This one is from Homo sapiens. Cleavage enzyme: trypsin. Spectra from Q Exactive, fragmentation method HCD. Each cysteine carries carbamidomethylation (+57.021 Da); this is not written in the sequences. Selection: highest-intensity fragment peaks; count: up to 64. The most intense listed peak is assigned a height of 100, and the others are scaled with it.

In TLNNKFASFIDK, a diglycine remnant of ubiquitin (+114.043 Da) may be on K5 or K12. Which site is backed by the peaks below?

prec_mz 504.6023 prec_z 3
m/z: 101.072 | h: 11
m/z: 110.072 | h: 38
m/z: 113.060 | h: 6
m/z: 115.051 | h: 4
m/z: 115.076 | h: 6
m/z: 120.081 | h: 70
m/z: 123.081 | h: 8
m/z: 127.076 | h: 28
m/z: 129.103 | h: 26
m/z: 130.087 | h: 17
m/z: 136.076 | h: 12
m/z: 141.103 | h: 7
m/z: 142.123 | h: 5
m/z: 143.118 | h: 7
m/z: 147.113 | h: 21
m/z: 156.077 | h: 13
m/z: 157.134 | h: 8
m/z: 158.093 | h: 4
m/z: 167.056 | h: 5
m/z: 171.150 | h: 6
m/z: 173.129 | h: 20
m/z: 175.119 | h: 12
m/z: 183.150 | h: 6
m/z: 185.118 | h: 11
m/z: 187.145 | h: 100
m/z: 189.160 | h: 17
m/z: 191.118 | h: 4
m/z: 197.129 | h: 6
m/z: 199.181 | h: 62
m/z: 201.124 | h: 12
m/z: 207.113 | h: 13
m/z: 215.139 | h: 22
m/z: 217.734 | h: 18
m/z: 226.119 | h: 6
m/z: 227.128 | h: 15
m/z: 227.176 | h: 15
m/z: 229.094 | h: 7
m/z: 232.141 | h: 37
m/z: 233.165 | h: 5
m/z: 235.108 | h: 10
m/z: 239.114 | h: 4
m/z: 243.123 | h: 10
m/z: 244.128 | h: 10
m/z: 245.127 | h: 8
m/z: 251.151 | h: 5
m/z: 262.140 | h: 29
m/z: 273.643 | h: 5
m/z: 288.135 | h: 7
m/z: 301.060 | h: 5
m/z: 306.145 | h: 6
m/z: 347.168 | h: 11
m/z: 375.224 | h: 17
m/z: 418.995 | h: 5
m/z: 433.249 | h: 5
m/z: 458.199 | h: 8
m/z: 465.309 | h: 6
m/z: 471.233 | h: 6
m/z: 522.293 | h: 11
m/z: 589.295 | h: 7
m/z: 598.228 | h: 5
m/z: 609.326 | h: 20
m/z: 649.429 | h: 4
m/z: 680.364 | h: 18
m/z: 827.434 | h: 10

So it is K5: TLNNK(+114.04)FASFIDK. y1 at 147.113, y2 at 262.140 and y5 at 609.326 can be explained by K5 but not by K12.

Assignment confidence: secure, 99%
Peak annotations:
  120.081 Imm-F
  129.103 y1-H2O
  130.087 y1-NH3
  147.113 y1
  187.145 a2
  197.129 b2-H2O
  215.139 b2
  244.128 y2-H2O
  262.140 y2
  288.135 int. FAS-H2O
  306.145 int. FAS
  375.224 y3
  471.233 int. NNK(+114.04)
  522.293 y4
  609.326 y5
  680.364 y6
  827.434 y7